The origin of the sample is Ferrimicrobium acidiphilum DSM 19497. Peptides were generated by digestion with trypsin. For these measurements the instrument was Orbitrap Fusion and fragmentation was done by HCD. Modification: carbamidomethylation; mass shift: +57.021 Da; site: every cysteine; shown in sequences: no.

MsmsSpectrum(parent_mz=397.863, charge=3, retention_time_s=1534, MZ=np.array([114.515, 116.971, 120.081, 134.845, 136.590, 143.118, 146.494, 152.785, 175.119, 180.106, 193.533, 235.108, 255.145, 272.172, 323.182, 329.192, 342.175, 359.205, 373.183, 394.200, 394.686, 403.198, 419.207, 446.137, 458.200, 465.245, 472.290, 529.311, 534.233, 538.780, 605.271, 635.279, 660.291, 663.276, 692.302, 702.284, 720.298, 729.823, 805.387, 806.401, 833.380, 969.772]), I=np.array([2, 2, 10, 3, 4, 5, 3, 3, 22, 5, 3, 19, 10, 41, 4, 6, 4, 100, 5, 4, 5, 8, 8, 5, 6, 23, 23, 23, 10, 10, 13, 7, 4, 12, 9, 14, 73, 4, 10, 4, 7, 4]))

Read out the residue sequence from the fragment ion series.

Precursor: m/z 397.863; charge: 3+; neutral mass: 1190.567 Da.

y ions, from the C-terminus, starting at water plus a proton (19.018):
y1 175.119: +156.101 = R
y2 272.172: +97.053 = P
y3 359.205: +87.033 = S
y4 472.290: +113.085 = L/I
y5 529.311: +57.021 = G
From the final y ion to the whole peptide (MH+): 662.26 = an unassigned stretch

From a start of one proton (1.007), the b ions read from the N-terminal end:
b ion 419.207: +418.200 = an unassigned stretch
b ion 534.233: +115.026 = possibly D
b ion 663.276: +129.043 = E
b ion 720.298: +57.022 = G
b ion 833.380: +113.082 = L/I
From the final b ion to the full peptide (MH+, water subtracted): 340.18 = an unassigned stretch

These singly charged ions give only part of the sequence: {418.200}{115.026}EGLSPR. L stands for leucine or isoleucine, which have the same mass.

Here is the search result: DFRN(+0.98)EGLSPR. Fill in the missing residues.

The gap of 418.200 is DFR, calculated 418.196.
The gap of 115.026 is N(+0.98), calculated 115.027.
The whole peptide comes to 1190.568 Da, against 1190.567 measured.

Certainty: high, 99%
Fragment ions: y1 (175.119) | y2 (272.172) | y2++ (136.590) | y3 (359.205) | y3++ (180.106) | y4 (472.290) | y5 (529.311) | y8++ (465.245) | y9++ (538.780) | b3 (419.207) | b4 (534.233) | b5 (663.276) | b6 (720.298) | b7 (833.380) | y2-NH3 (255.145) | y3-NH3 (342.175) | b6-H2O (702.284) | a2 (235.108) | a5 (635.279) | a6 (692.302) | a7 (805.387) | internal-RN(+0.98)EG (458.200) | immonium F (120.081)